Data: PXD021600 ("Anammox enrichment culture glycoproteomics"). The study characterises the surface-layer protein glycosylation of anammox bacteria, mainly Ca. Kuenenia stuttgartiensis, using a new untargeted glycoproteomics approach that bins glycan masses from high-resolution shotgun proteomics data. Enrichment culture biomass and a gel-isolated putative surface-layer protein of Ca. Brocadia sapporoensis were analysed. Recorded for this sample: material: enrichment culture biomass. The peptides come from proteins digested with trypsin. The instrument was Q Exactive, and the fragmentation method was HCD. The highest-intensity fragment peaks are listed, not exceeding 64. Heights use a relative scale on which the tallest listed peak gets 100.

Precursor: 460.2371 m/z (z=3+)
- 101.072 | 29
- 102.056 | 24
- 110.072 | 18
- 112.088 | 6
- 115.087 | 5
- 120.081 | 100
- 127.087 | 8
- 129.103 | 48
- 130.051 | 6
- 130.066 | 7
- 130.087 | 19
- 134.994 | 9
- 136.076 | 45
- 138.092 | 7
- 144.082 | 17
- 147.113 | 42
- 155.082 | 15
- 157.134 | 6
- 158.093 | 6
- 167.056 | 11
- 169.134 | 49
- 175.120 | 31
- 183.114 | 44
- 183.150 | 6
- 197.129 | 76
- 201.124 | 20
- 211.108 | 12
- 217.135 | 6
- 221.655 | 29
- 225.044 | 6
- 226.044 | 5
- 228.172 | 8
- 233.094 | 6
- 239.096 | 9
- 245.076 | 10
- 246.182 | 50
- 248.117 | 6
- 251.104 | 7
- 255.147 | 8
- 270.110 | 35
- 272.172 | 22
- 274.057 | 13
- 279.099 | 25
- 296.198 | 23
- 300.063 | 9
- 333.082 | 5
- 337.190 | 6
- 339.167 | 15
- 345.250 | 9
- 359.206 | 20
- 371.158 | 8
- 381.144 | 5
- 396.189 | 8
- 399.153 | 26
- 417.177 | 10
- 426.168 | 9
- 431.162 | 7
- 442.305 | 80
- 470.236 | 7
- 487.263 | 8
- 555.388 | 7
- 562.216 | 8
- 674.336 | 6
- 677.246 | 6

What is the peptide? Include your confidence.
YDFPGDEIPVVK (prob. 99%)

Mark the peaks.
102.056 Imm-E; 120.081 Imm-F; 129.103 y1-H2O; 130.087 y1-NH3; 136.076 Imm-Y; 147.113 y1; 221.655 y4++; 228.172 y2-H2O; 246.182 y2; 251.104 a2; 270.110 internal PGD; 279.099 b2; 296.198 internal PVV; 345.250 y3; 399.153 internal PGDE; 417.177 internal DFPG; 426.168 b3; 442.305 y4; 555.388 y5

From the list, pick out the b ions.
b2 and b3.